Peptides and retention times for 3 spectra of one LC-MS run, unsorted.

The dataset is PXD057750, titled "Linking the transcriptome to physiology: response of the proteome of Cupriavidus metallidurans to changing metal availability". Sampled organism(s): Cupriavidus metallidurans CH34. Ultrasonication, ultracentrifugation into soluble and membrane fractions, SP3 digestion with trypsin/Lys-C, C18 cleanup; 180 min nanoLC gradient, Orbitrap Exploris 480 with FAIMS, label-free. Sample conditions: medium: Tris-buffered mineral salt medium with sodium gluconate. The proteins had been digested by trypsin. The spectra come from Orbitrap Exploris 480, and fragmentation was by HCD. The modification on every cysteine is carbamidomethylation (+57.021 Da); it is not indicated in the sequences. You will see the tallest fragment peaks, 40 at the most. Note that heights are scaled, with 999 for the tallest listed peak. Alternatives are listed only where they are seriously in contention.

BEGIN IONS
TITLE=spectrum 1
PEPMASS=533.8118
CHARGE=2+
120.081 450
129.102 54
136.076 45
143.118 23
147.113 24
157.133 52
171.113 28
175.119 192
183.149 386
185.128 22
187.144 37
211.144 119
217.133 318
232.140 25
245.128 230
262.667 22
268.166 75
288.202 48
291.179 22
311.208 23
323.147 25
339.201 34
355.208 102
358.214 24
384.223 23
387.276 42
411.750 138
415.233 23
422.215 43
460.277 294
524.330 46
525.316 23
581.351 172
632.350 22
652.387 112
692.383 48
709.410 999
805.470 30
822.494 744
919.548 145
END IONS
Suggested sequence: FPLGAGHVIR
Match probability: 99%
Lower-ranked matches: none
Fragment matches: {"y7": 709.410, "y8": 822.494, "imm. F": 120.081, "internal PL-CO": 183.149, "a2": 217.133, "y9^2+": 460.277, "b2": 245.128, "y1": 175.119, "y5": 581.351, "y9": 919.548, "y8^2+": 411.750, "internal PL": 211.144, "y6": 652.387, "y7^2+": 355.208, "internal PLG": 268.166, "y7-NH3": 692.383, "y2": 288.202, "y4": 524.330, "y3": 387.276, "internal PLGA": 339.201, "y8-NH3": 805.470, "internal LG": 171.113, "internal GAGH": 323.147, "b3": 358.214, "b4": 415.233, "internal LG-CO": 143.118, "y5^2+": 291.179}
Retention time: 103.1 min

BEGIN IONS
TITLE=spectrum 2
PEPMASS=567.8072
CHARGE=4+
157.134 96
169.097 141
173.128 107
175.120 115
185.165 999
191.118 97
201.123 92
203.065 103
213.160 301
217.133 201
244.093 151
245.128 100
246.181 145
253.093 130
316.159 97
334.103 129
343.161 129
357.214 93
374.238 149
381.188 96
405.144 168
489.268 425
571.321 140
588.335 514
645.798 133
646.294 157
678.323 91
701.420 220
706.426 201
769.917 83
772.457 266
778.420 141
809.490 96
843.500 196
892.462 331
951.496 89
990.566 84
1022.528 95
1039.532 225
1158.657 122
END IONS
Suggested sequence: VLSDMAIHDKPAFAAIVN[+0.9840]QVK
Match probability: 95%
Lower-ranked matches: none
Fragment matches: {"a2": 185.165, "y5": 588.335, "y4": 489.268, "b2": 213.160, "y7": 772.457, "y6": 701.420, "y8": 843.500, "internal SDMA": 405.144, "internal N[+0.9840]Q": 244.093, "y3": 374.238, "y2": 246.181, "internal PA": 169.097, "y11-NH3^2+": 571.321, "internal HD": 253.093, "internal VN[+0.9840]Q": 343.161, "y11": 1158.657, "internal LS-CO": 173.128, "internal SD": 203.065, "internal HDK": 381.188, "y3-NH3": 357.214, "internal LS": 201.123, "y9": 990.566, "y14^2+": 769.917}
Retention time: 91.0 min

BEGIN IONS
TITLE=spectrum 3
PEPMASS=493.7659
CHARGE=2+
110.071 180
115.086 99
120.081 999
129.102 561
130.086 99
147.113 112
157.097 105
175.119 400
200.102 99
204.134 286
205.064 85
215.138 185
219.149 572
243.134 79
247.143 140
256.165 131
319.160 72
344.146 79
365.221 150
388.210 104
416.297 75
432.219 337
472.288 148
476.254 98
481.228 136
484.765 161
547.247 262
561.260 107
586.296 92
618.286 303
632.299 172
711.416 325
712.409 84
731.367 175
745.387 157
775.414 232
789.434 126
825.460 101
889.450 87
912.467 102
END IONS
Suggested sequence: VGVLAN[+0.9840]AADR
Match probability: 99%
Lower-ranked matches: none
Fragment matches: {"a2": 129.102, "y1": 175.119, "y4": 432.219, "y6": 618.286, "y5": 547.247, "y7": 731.367, "parent-H2O^2+": 484.765, "b3": 256.165, "b2": 157.097}
Retention time: 36.2 min